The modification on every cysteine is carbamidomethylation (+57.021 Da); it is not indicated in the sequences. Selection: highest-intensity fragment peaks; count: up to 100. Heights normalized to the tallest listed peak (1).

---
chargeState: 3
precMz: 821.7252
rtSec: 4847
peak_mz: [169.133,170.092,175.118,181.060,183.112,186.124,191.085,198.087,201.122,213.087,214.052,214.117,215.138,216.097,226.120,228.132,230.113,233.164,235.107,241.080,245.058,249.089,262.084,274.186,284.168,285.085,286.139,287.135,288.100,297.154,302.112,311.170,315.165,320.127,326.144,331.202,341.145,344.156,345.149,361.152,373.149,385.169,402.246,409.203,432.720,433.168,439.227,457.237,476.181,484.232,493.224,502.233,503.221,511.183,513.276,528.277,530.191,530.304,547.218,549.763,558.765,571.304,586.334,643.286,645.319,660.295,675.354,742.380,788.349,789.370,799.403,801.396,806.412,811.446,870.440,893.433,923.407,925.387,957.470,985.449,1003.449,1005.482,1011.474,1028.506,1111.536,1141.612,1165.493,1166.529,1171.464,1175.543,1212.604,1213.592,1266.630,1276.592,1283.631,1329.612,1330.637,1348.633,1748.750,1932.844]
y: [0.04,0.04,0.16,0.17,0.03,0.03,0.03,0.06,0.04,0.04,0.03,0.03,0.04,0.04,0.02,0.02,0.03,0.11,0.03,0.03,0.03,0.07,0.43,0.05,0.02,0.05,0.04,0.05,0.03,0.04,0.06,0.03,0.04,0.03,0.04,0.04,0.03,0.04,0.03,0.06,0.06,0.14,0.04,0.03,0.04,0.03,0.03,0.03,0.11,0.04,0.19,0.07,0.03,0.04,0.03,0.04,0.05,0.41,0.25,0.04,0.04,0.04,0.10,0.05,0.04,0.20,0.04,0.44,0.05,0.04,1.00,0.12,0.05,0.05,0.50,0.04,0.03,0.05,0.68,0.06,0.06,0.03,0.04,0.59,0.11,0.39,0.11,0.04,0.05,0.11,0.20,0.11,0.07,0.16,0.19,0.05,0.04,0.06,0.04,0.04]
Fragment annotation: y(1) (175.118); y(2) (274.186); y(3) (402.246); y(4) (530.304); y(6) (742.380); y(7) (799.403); y(8) (870.440); y(9) (957.470); y(10) (1028.506); y(11) (1175.543); y(12) (1276.592); b(2) (262.084); b(3) (361.152); b(4) (476.181); b(5) (547.218); b(6) (660.295); b(10) (1003.449); y(4)-NH3 (513.276); y(10)-NH3 (1011.474); y(13)-CH4SO (1283.631); y(13)-H2O (1329.612); y(18)-H2O++ (893.433); b(2)-CH4SO (198.087); b(2)-NH3 (245.058); b(3)-CH4SO (297.154); b(5)-NH3 (530.191); internal-PD (213.087); internal-TL (215.138); internal-NT (216.097); internal-AGP (226.120); internal-QV (228.132); internal-ASA (230.113); internal-TM(+15.99) (249.089); internal-VDA (286.139); internal-ANT (287.135); internal-ATM(+15.99) (320.127); internal-PDQ (341.145); internal-GANT (344.156)
Ranked matches: {"NM(+15.99)VDAIGANTLATM(+15.99)ASAGPDQQVR": "99%"}
Mass error: +0.3 ppm
Share of listed intensity explained: 62%
Bond coverage: 17 of 23
Precursor neutral mass: 2462.154 Da

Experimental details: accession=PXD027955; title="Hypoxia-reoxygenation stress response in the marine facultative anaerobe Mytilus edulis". The sample was obtained from Mytilus edulis. The study tests how isolated mitochondria of the blue mussel respond to acute hypoxia-reoxygenation stress (10 min anoxia then 15 min reoxygenation) compared with normoxic controls. Enriched mitochondrial phosphoproteins were analysed by label-free LC-MS/MS in five biological replicates per condition. Sample conditions: material: digestive gland mitochondria; extract: phosphoprotein enrichment; treatment: normoxic control. The protein sample was treated with trypsin for digestion. The instrument in this experiment was Q Exactive.